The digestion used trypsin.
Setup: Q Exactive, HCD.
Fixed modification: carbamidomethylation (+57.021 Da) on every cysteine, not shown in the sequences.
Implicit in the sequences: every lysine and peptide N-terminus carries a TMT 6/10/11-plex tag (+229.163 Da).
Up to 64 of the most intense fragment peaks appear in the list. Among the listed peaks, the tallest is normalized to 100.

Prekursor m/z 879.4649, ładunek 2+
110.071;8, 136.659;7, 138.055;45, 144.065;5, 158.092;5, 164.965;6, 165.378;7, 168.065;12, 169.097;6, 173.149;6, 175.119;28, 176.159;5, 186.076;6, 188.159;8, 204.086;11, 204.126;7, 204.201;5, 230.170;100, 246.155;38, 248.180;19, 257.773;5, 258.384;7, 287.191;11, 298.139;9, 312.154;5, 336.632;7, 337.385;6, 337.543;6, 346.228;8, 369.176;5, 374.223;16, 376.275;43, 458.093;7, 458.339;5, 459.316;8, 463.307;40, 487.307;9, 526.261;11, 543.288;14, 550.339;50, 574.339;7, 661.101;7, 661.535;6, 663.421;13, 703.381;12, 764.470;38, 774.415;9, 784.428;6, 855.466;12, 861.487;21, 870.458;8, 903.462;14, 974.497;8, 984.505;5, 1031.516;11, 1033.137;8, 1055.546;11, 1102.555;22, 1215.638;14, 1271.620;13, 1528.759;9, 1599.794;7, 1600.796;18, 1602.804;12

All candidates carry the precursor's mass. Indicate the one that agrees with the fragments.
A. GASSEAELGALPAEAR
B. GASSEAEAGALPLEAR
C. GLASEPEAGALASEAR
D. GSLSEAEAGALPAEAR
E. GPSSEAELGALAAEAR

(D)
The number of matched b and y ions is 9 for A, 3 for B, 7 for C, 19 for D and 3 for E.

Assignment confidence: firm, 99%
Matched peaks:
mz,ion
158.09,y1-NH3
175.12,y1
230.17,tag ion
246.16,y2
287.19,b1
298.14,internal-PAE
346.23,a2
369.18,internal-PAEA
374.22,b2
459.32,a3
487.31,b3
526.26,y5-NH3
543.29,y5
574.34,b4
703.38,b5
774.42,b6
784.43,y8
855.47,y9
870.46,prec-H2O 2+
903.46,b7
974.50,b8
984.51,y10
1031.52,b9
1055.55,y11
1102.56,b10
1215.64,b11
1271.62,y13